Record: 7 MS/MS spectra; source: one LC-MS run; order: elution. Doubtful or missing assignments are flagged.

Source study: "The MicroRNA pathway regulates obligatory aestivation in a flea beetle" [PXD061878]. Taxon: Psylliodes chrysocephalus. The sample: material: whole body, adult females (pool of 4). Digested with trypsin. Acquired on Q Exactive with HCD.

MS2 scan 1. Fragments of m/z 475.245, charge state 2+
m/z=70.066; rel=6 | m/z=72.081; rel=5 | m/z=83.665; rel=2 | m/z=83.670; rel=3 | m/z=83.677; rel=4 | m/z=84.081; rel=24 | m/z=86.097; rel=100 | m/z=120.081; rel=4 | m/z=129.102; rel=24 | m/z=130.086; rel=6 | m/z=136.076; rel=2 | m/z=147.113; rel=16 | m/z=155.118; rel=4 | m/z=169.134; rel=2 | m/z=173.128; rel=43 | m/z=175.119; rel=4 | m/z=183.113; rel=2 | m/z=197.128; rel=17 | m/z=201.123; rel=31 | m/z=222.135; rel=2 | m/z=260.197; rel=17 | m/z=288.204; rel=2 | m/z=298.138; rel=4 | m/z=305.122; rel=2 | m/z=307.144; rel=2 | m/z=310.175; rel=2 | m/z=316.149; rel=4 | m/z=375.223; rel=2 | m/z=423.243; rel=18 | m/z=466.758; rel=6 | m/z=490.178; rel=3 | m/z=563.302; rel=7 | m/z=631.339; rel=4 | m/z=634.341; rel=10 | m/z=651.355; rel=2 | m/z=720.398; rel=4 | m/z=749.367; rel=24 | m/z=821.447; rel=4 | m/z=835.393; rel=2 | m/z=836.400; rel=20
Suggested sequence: LSDASTDLK
Est. probability: 0.99
Other candidates: nothing close
Marked peaks:
m/z=70.066; rel=6; label=unknown | m/z=72.081; rel=5; label=unknown | m/z=83.665; rel=2; label=unknown | m/z=83.670; rel=3; label=unknown | m/z=83.677; rel=4; label=unknown | m/z=84.081; rel=24; label=imm(K-NH3) | m/z=86.097; rel=100; label=imm(L/I) | m/z=120.081; rel=4; label=unknown | m/z=129.102; rel=24; label=y1-H2O | m/z=130.086; rel=6; label=y1-NH3 | m/z=136.076; rel=2; label=unknown | m/z=147.113; rel=16; label=y1 | m/z=155.118; rel=4; label=unknown | m/z=169.134; rel=2; label=unknown | m/z=173.128; rel=43; label=a2 | m/z=175.119; rel=4; label=unknown | m/z=183.113; rel=2; label=b2-H2O | m/z=197.128; rel=17; label=unknown | m/z=201.123; rel=31; label=b2 | m/z=222.135; rel=2; label=unknown | m/z=260.197; rel=17; label=y2 | m/z=288.204; rel=2; label=unknown | m/z=298.138; rel=4; label=b3-H2O | m/z=305.122; rel=2; label=unknown | m/z=307.144; rel=2; label=unknown | m/z=310.175; rel=2; label=unknown | m/z=316.149; rel=4; label=b3 | m/z=375.223; rel=2; label=y3 | m/z=423.243; rel=18; label=unknown | m/z=466.758; rel=6; label=unknown | m/z=490.178; rel=3; label=unknown | m/z=563.302; rel=7; label=y5 | m/z=631.339; rel=4; label=unknown | m/z=634.341; rel=10; label=y6 | m/z=651.355; rel=2; label=unknown | m/z=720.398; rel=4; label=unknown | m/z=749.367; rel=24; label=y7 | m/z=821.447; rel=4; label=unknown | m/z=835.393; rel=2; label=unknown | m/z=836.400; rel=20; label=y8

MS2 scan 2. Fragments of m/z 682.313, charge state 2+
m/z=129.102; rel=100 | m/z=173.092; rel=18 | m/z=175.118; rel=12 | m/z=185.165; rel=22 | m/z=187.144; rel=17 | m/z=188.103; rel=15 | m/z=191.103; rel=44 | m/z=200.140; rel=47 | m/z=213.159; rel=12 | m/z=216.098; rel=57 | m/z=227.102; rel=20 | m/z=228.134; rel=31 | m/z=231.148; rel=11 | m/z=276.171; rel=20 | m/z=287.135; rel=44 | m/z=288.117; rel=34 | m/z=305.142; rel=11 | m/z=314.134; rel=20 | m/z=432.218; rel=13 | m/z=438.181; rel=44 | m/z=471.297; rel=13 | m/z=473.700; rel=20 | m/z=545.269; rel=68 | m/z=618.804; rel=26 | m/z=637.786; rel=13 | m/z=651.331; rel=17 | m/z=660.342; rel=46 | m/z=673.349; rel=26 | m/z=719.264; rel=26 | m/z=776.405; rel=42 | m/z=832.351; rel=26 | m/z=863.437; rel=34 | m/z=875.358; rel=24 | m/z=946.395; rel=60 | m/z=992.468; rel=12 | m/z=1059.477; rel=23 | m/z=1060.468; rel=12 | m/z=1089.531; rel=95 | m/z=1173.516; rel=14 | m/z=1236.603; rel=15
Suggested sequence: (+57.02)-GLKEDC(+57.02)DALNTA
Est. probability: 0.40
Other candidates: nothing close
Marked peaks:
m/z=129.102; rel=100; label=unknown | m/z=173.092; rel=18; label=y2-H2O | m/z=175.118; rel=12; label=unknown | m/z=185.165; rel=22; label=unknown | m/z=187.144; rel=17; label=unknown | m/z=188.103; rel=15; label=unknown | m/z=191.103; rel=44; label=y2 | m/z=200.140; rel=47; label=a2 | m/z=213.159; rel=12; label=unknown | m/z=216.098; rel=57; label=unknown | m/z=227.102; rel=20; label=unknown | m/z=228.134; rel=31; label=b2 | m/z=231.148; rel=11; label=unknown | m/z=276.171; rel=20; label=unknown | m/z=287.135; rel=44; label=y3-H2O | m/z=288.117; rel=34; label=y3-NH3 | m/z=305.142; rel=11; label=y3 | m/z=314.134; rel=20; label=unknown | m/z=432.218; rel=13; label=unknown | m/z=438.181; rel=44; label=b7^2 | m/z=471.297; rel=13; label=unknown | m/z=473.700; rel=20; label=b8^2 | m/z=545.269; rel=68; label=unknown | m/z=618.804; rel=26; label=unknown | m/z=637.786; rel=13; label=b11^2 | m/z=651.331; rel=17; label=unknown | m/z=660.342; rel=46; label=unknown | m/z=673.349; rel=26; label=unknown | m/z=719.264; rel=26; label=unknown | m/z=776.405; rel=42; label=unknown | m/z=832.351; rel=26; label=unknown | m/z=863.437; rel=34; label=unknown | m/z=875.358; rel=24; label=b7 | m/z=946.395; rel=60; label=b8 | m/z=992.468; rel=12; label=unknown | m/z=1059.477; rel=23; label=b9 | m/z=1060.468; rel=12; label=unknown | m/z=1089.531; rel=95; label=unknown | m/z=1173.516; rel=14; label=b10 | m/z=1236.603; rel=15; label=unknown

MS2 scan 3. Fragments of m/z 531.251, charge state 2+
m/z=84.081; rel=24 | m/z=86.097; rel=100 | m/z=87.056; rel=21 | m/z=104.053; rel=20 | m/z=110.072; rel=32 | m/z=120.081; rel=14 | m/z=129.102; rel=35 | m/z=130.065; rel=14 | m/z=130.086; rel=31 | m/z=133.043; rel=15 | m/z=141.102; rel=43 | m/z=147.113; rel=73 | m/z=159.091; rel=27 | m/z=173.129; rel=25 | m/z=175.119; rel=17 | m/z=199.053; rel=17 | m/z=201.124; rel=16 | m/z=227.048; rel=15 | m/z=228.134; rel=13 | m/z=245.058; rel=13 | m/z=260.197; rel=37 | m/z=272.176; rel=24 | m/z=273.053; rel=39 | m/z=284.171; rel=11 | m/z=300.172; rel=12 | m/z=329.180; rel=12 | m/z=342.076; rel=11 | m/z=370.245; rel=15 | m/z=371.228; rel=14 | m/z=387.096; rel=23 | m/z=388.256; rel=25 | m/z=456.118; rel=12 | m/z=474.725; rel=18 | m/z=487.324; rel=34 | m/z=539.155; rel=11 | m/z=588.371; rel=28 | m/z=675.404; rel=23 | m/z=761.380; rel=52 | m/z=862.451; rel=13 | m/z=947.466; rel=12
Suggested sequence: C(+39.99)ENSTVQIK
Est. probability: 0.75
Other candidates: nothing close
Marked peaks:
m/z=84.081; rel=24; label=imm(K-NH3) | m/z=86.097; rel=100; label=imm(L/I) | m/z=87.056; rel=21; label=imm(N) | m/z=104.053; rel=20; label=unknown | m/z=110.072; rel=32; label=unknown | m/z=120.081; rel=14; label=unknown | m/z=129.102; rel=35; label=y1-H2O | m/z=130.065; rel=14; label=unknown | m/z=130.086; rel=31; label=y1-NH3 | m/z=133.043; rel=15; label=unknown | m/z=141.102; rel=43; label=unknown | m/z=147.113; rel=73; label=y1 | m/z=159.091; rel=27; label=unknown | m/z=173.129; rel=25; label=int TV-CO | m/z=175.119; rel=17; label=unknown | m/z=199.053; rel=17; label=unknown | m/z=201.124; rel=16; label=int TV | m/z=227.048; rel=15; label=unknown | m/z=228.134; rel=13; label=int VQ | m/z=245.058; rel=13; label=a2 | m/z=260.197; rel=37; label=y2 | m/z=272.176; rel=24; label=unknown | m/z=273.053; rel=39; label=b2 | m/z=284.171; rel=11; label=unknown | m/z=300.172; rel=12; label=unknown | m/z=329.180; rel=12; label=int TVQ | m/z=342.076; rel=11; label=unknown | m/z=370.245; rel=15; label=y3-H2O | m/z=371.228; rel=14; label=y3-NH3 | m/z=387.096; rel=23; label=b3 | m/z=388.256; rel=25; label=y3 | m/z=456.118; rel=12; label=b4-H2O | m/z=474.725; rel=18; label=unknown | m/z=487.324; rel=34; label=y4 | m/z=539.155; rel=11; label=unknown | m/z=588.371; rel=28; label=y5 | m/z=675.404; rel=23; label=y6 | m/z=761.380; rel=52; label=unknown | m/z=862.451; rel=13; label=unknown | m/z=947.466; rel=12; label=unknown

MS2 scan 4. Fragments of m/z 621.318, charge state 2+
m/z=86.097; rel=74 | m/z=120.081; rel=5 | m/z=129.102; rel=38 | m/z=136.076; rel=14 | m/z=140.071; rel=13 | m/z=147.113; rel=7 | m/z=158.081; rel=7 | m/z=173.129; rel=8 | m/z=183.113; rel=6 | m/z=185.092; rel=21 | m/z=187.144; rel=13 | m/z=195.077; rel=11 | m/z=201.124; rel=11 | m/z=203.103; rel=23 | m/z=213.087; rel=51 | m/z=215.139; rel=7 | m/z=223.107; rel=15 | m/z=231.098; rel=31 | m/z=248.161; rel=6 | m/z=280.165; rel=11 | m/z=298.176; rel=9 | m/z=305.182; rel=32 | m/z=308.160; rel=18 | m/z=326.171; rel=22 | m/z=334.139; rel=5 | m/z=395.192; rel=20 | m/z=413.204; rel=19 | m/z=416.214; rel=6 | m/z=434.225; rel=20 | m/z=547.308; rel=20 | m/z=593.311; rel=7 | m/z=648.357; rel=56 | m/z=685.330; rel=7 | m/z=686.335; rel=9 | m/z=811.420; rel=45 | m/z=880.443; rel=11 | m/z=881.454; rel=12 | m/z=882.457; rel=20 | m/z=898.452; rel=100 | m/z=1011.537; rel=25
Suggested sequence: ETISYTLEGTK
Est. probability: 0.75
Other candidates: nothing close
Marked peaks:
m/z=86.097; rel=74; label=imm(L/I) | m/z=120.081; rel=5; label=unknown | m/z=129.102; rel=38; label=y1-H2O | m/z=136.076; rel=14; label=imm(Y) | m/z=140.071; rel=13; label=unknown | m/z=147.113; rel=7; label=y1 | m/z=158.081; rel=7; label=unknown | m/z=173.129; rel=8; label=int IS-CO | m/z=183.113; rel=6; label=int IS-H2O | m/z=185.092; rel=21; label=unknown | m/z=187.144; rel=13; label=int TI-CO | m/z=195.077; rel=11; label=unknown | m/z=201.124; rel=11; label=int IS | m/z=203.103; rel=23; label=a2 | m/z=213.087; rel=51; label=b2-H2O | m/z=215.139; rel=7; label=int TI | m/z=223.107; rel=15; label=unknown | m/z=231.098; rel=31; label=b2 | m/z=248.161; rel=6; label=y2 | m/z=280.165; rel=11; label=unknown | m/z=298.176; rel=9; label=unknown | m/z=305.182; rel=32; label=y3 | m/z=308.160; rel=18; label=unknown | m/z=326.171; rel=22; label=b3-H2O | m/z=334.139; rel=5; label=unknown | m/z=395.192; rel=20; label=unknown | m/z=413.204; rel=19; label=b4-H2O | m/z=416.214; rel=6; label=y4-H2O | m/z=434.225; rel=20; label=y4 | m/z=547.308; rel=20; label=y5 | m/z=593.311; rel=7; label=unknown | m/z=648.357; rel=56; label=y6 | m/z=685.330; rel=7; label=unknown | m/z=686.335; rel=9; label=unknown | m/z=811.420; rel=45; label=y7 | m/z=880.443; rel=11; label=y8-H2O | m/z=881.454; rel=12; label=unknown | m/z=882.457; rel=20; label=unknown | m/z=898.452; rel=100; label=y8 | m/z=1011.537; rel=25; label=y9

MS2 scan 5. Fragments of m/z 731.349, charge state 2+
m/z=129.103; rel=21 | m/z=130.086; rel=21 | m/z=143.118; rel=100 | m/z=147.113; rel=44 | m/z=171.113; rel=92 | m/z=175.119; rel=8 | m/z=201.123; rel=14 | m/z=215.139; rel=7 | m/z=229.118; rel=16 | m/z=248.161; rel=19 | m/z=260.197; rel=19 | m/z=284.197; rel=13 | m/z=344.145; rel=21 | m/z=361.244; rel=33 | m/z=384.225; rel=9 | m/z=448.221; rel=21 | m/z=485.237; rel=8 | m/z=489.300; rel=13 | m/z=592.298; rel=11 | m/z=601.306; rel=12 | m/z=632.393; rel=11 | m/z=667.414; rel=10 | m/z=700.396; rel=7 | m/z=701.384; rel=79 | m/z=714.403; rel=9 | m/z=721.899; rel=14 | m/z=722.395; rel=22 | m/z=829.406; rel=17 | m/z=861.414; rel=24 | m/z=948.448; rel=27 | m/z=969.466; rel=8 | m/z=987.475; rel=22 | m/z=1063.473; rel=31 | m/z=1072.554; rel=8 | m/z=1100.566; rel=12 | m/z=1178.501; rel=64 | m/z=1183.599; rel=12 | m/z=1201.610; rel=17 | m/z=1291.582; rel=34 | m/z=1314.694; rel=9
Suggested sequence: AVLDDSC(+57.02)PN(+0.98)QLTK
Est. probability: 0.45
Other candidates: AVLDDSC(+57.02)PN(+0.98)QITK (0.45)
Marked peaks (best match):
m/z=129.103; rel=21; label=y1-H2O | m/z=130.086; rel=21; label=y1-NH3 | m/z=143.118; rel=100; label=a2 | m/z=147.113; rel=44; label=y1 | m/z=171.113; rel=92; label=b2 | m/z=175.119; rel=8; label=unknown | m/z=201.123; rel=14; label=int LD-CO | m/z=215.139; rel=7; label=int LT | m/z=229.118; rel=16; label=int LD | m/z=248.161; rel=19; label=y2 | m/z=260.197; rel=19; label=unknown | m/z=284.197; rel=13; label=b3 | m/z=344.145; rel=21; label=int LDD | m/z=361.244; rel=33; label=y3 | m/z=384.225; rel=9; label=unknown | m/z=448.221; rel=21; label=unknown | m/z=485.237; rel=8; label=unknown | m/z=489.300; rel=13; label=y4 | m/z=592.298; rel=11; label=unknown | m/z=601.306; rel=12; label=unknown | m/z=632.393; rel=11; label=unknown | m/z=667.414; rel=10; label=unknown | m/z=700.396; rel=7; label=unknown | m/z=701.384; rel=79; label=y6 | m/z=714.403; rel=9; label=unknown | m/z=721.899; rel=14; label=unknown | m/z=722.395; rel=22; label=unknown | m/z=829.406; rel=17; label=unknown | m/z=861.414; rel=24; label=y7 | m/z=948.448; rel=27; label=y8 | m/z=969.466; rel=8; label=unknown | m/z=987.475; rel=22; label=unknown | m/z=1063.473; rel=31; label=y9 | m/z=1072.554; rel=8; label=unknown | m/z=1100.566; rel=12; label=unknown | m/z=1178.501; rel=64; label=y10 | m/z=1183.599; rel=12; label=unknown | m/z=1201.610; rel=17; label=unknown | m/z=1291.582; rel=34; label=y11 | m/z=1314.694; rel=9; label=unknown

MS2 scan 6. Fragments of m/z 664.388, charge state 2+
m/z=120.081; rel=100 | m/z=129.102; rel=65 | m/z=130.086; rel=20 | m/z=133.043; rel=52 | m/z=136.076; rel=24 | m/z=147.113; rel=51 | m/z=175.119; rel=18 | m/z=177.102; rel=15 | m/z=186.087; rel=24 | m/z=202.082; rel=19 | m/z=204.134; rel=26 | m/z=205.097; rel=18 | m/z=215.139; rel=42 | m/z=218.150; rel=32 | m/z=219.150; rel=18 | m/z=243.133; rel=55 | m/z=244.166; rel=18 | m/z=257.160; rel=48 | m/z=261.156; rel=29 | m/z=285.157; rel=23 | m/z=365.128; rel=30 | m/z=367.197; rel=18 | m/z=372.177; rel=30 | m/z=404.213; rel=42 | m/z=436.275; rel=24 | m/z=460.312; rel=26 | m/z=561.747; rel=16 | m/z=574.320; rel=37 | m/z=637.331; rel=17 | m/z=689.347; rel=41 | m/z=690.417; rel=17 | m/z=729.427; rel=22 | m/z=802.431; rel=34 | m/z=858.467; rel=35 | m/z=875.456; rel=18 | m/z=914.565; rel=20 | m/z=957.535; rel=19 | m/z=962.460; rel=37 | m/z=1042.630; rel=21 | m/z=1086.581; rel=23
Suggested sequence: AGGVQQQVVTLVK via the M+1 peak
Est. probability: 0.75
Other candidates: nothing close
Marked peaks:
m/z=120.081; rel=100; label=unknown | m/z=129.102; rel=65; label=y1-H2O | m/z=130.086; rel=20; label=y1-NH3 | m/z=133.043; rel=52; label=unknown | m/z=136.076; rel=24; label=unknown | m/z=147.113; rel=51; label=y1 | m/z=175.119; rel=18; label=unknown | m/z=177.102; rel=15; label=unknown | m/z=186.087; rel=24; label=b3 | m/z=202.082; rel=19; label=unknown | m/z=204.134; rel=26; label=unknown | m/z=205.097; rel=18; label=unknown | m/z=215.139; rel=42; label=unknown | m/z=218.150; rel=32; label=unknown | m/z=219.150; rel=18; label=unknown | m/z=243.133; rel=55; label=unknown | m/z=244.166; rel=18; label=unknown | m/z=257.160; rel=48; label=a4 | m/z=261.156; rel=29; label=unknown | m/z=285.157; rel=23; label=b4 | m/z=365.128; rel=30; label=unknown | m/z=367.197; rel=18; label=unknown | m/z=372.177; rel=30; label=unknown | m/z=404.213; rel=42; label=unknown | m/z=436.275; rel=24; label=unknown | m/z=460.312; rel=26; label=y4 | m/z=561.747; rel=16; label=unknown | m/z=574.320; rel=37; label=unknown | m/z=637.331; rel=17; label=unknown | m/z=689.347; rel=41; label=unknown | m/z=690.417; rel=17; label=unknown | m/z=729.427; rel=22; label=unknown | m/z=802.431; rel=34; label=unknown | m/z=858.467; rel=35; label=unknown | m/z=875.456; rel=18; label=unknown | m/z=914.565; rel=20; label=y8 | m/z=957.535; rel=19; label=unknown | m/z=962.460; rel=37; label=unknown | m/z=1042.630; rel=21; label=y9 | m/z=1086.581; rel=23; label=unknown

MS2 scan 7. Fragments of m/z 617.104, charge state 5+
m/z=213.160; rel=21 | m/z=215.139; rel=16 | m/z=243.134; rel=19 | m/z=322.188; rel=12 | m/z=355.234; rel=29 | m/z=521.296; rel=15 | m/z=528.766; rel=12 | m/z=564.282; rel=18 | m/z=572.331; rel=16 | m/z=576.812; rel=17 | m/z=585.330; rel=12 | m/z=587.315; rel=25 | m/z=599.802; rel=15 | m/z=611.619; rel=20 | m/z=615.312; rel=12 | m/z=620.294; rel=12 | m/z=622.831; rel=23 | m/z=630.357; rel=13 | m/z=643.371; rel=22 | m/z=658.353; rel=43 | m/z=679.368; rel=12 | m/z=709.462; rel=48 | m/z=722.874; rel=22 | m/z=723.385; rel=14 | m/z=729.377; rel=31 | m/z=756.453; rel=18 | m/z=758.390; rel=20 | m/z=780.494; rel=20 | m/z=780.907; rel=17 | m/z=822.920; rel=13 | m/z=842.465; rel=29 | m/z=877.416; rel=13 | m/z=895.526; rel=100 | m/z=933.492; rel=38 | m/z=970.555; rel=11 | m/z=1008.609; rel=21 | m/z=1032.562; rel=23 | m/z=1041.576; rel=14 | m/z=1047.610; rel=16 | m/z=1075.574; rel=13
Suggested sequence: LFQHSTYFNTPMEQSTQADVLAHLFR
Est. probability: 0.40
Other candidates: nothing close
Marked peaks:
m/z=213.160; rel=21; label=unknown | m/z=215.139; rel=16; label=unknown | m/z=243.134; rel=19; label=unknown | m/z=322.188; rel=12; label=y2 | m/z=355.234; rel=29; label=unknown | m/z=521.296; rel=15; label=y9^2 | m/z=528.766; rel=12; label=unknown | m/z=564.282; rel=18; label=unknown | m/z=572.331; rel=16; label=y4 | m/z=576.812; rel=17; label=y10-NH3^2 | m/z=585.330; rel=12; label=y10^2 | m/z=587.315; rel=25; label=unknown | m/z=599.802; rel=15; label=unknown | m/z=611.619; rel=20; label=unknown | m/z=615.312; rel=12; label=unknown | m/z=620.294; rel=12; label=b10^2 | m/z=622.831; rel=23; label=unknown | m/z=630.357; rel=13; label=unknown | m/z=643.371; rel=22; label=y5 | m/z=658.353; rel=43; label=unknown | m/z=679.368; rel=12; label=y12^2 | m/z=709.462; rel=48; label=unknown | m/z=722.874; rel=22; label=unknown | m/z=723.385; rel=14; label=unknown | m/z=729.377; rel=31; label=unknown | m/z=756.453; rel=18; label=y6 | m/z=758.390; rel=20; label=unknown | m/z=780.494; rel=20; label=unknown | m/z=780.907; rel=17; label=unknown | m/z=822.920; rel=13; label=unknown | m/z=842.465; rel=29; label=unknown | m/z=877.416; rel=13; label=b7 | m/z=895.526; rel=100; label=unknown | m/z=933.492; rel=38; label=unknown | m/z=970.555; rel=11; label=y8 | m/z=1008.609; rel=21; label=unknown | m/z=1032.562; rel=23; label=unknown | m/z=1041.576; rel=14; label=y9 | m/z=1047.610; rel=16; label=unknown | m/z=1075.574; rel=13; label=unknown